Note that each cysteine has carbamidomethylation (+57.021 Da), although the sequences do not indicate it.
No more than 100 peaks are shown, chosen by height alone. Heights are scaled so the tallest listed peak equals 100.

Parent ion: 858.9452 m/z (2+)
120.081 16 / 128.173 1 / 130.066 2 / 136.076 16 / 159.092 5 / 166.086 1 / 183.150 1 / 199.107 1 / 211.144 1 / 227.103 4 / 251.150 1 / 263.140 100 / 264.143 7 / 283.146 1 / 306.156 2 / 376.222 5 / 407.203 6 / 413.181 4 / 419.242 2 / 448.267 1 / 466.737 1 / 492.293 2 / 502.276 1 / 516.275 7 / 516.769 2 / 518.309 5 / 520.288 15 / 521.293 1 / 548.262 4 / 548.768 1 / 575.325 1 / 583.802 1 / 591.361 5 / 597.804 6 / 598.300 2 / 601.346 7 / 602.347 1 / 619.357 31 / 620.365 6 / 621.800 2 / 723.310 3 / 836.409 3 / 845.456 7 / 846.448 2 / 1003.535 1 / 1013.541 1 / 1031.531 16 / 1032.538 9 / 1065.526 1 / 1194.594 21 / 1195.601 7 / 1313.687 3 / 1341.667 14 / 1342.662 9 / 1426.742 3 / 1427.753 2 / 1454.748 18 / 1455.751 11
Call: TPAHIVPEWYFLPF 99%
Modified residues: none
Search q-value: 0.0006
Protein match: Cytochrome b (petB, Q57BX5)
Residues: 282-295
Taxon: Brucella abortus
Precursor neutral mass: 1715.876 Da
Marked peaks: 120.081 = immonium F; 136.076 = immonium Y; 159.092 = immonium W; 166.086 = y1; 183.150 = internal-LP-CO; 199.107 = b2; 211.144 = internal-LP; 227.103 = internal-PE; 251.150 = internal-HI; 263.140 = y2; 264.143 = y2 M+1; 306.156 = internal-PAH; 376.222 = y3; 407.203 = b4; 413.181 = internal-PEW; 419.242 = internal-PAHI; 492.293 = a5; 502.276 = b5-H2O; 516.275 = b9^2+; 518.309 = internal-PAHIV; 520.288 = b5; 521.293 = b5 M+1; 591.361 = a6; 597.804 = b10^2+; 598.300 = b10^2+ M+1; 601.346 = b6-H2O; 602.347 = b6-H2O M+1; 619.357 = b6; 620.365 = b6 M+1; 723.310 = internal-PEWYF; 845.456 = b8; 1003.535 = a9; 1031.531 = b9; 1032.538 = b9 M+1; 1194.594 = b10; 1195.601 = b10 M+1; 1341.667 = b11; 1342.662 = b11 M+1; 1454.748 = b12; 1455.751 = b12 M+1

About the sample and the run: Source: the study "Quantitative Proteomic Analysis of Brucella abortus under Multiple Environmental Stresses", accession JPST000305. Source organism: Brucella abortus. The sample: strain: 104-M; material: cells. For digestion, trypsin was used. Measured on Q Exactive.